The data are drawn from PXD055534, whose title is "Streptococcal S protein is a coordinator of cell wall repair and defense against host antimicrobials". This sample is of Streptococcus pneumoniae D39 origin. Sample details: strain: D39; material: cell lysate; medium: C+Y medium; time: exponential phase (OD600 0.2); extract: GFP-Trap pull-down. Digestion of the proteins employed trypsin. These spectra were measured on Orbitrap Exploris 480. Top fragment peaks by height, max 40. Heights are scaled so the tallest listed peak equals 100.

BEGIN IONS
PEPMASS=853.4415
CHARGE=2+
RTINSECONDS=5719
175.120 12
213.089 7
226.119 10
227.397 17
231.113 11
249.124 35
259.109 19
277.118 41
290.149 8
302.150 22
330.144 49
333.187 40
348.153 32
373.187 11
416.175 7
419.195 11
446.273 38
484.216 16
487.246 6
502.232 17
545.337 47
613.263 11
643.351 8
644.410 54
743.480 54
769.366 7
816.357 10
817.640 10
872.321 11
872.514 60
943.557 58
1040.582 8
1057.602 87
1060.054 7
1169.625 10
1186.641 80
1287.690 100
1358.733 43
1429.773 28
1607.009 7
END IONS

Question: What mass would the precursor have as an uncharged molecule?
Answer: The calculation (m/z − 1.00728) × 2 returns 1704.868 Da.

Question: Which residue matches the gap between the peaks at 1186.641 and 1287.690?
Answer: The residue matching the gap of 101.049 is threonine (T), residue mass 101.048.

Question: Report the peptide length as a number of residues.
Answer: Residues: 16.

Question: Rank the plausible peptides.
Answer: EFAATENAEVVVISAR 99%

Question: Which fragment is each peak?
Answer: 175.120 y1, 333.187 y3, 446.273 y4, 545.337 y5, 644.410 y6, 743.480 y7, 872.514 y8, 943.557 y9, 1057.602 y10, 1186.641 y11, 1287.690 y12, 1358.733 y13, 1429.773 y14, 277.118 b2, 348.153 b3, 419.195 b4, 1040.582 y10-NH3, 1169.625 y11-NH3, 259.109 b2-H2O, 330.144 b3-H2O, 502.232 b5-H2O, 816.357 b8-H2O, 249.124 a2, 290.149 int(FAA), 416.175 int(ATEN)

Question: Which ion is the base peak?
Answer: The ion y12 accounts for m/z 1287.690: the last 12 residues (TENAEVVVISAR), charge 1+.